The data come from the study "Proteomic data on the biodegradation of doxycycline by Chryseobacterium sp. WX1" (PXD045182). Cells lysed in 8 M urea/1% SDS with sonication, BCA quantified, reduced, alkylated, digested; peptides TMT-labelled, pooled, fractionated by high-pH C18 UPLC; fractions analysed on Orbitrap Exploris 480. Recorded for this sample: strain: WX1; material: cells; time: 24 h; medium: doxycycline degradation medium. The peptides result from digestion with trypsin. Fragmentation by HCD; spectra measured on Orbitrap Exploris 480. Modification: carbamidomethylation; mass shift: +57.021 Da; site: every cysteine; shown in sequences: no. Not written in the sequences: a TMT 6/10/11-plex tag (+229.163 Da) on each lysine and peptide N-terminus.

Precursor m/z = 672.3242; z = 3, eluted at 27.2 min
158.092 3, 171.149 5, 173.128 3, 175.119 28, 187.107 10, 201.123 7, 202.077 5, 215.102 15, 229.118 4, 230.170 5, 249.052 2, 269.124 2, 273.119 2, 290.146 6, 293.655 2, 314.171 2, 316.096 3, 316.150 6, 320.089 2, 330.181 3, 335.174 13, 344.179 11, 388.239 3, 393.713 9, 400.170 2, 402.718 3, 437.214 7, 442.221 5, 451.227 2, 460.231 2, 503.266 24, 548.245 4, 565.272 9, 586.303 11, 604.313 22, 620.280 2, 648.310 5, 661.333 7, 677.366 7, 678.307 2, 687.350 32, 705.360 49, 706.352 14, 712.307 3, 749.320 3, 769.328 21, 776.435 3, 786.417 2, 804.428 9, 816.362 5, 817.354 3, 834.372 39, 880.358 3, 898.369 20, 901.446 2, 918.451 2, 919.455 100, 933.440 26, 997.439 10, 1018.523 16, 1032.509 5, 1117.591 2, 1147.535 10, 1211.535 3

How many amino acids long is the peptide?
Peptide length = 16 residues.

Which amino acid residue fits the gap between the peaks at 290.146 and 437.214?
A gap of 147.068 fits phenylalanine (F), residue mass 147.068.

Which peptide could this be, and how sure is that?
GTDTTVDVVEGM[Oxidation]QFDR
Certainty: 0.99
Lower-ranked matches: none

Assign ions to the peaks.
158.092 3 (y1-NH3), 171.149 5 (unassigned), 173.128 3 (TV-CO internal), 175.119 28 (y1), 187.107 10 (VD-CO internal), 201.123 7 (TV internal), 202.077 5 (unassigned), 215.102 15 (VD internal), 229.118 4 (VE internal), 230.170 5 (tag ion), 249.052 2 (unassigned), 269.124 2 (unassigned), 273.119 2 (y2-NH3), 290.146 6 (y2), 293.655 2 (unassigned), 314.171 2 (VDV internal), 316.096 3 (unassigned), 316.150 6 (TVD internal), 320.089 2 (unassigned), 330.181 3 (unassigned), 335.174 13 (unassigned), 344.179 11 (unassigned), 388.239 3 (b2), 393.713 9 (unassigned), 400.170 2 (unassigned), 402.718 3 (unassigned), 437.214 7 (y3), 442.221 5 (unassigned), 451.227 2 (unassigned), 460.231 2 (unassigned), 503.266 24 (b3), 548.245 4 (y4-NH3), 565.272 9 (y4), 586.303 11 (b4-H2O), 604.313 22 (b4), 620.280 2 (unassigned), 648.310 5 (y5-CH4SO), 661.333 7 (unassigned), 677.366 7 (a5), 678.307 2 (unassigned), 687.350 32 (b5-H2O), 705.360 49 (b5), 706.352 14 (unassigned), 712.307 3 (y5), 749.320 3 (unassigned), 769.328 21 (y6), 776.435 3 (a6), 786.417 2 (b6-H2O), 804.428 9 (b6), 816.362 5 (unassigned), 817.354 3 (unassigned), 834.372 39 (y7-CH4SO), 880.358 3 (y7-H2O), 898.369 20 (y7), 901.446 2 (b7-H2O), 918.451 2 (unassigned), 919.455 100 (b7), 933.440 26 (y8-CH4SO), 997.439 10 (y8), 1018.523 16 (b8), 1032.509 5 (y9-CH4SO), 1117.591 2 (b9), 1147.535 10 (y10-CH4SO), 1211.535 3 (y10)

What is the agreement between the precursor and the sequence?
-0.4 ppm, based on a calculated m/z of 672.3245.

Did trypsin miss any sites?
No site was missed.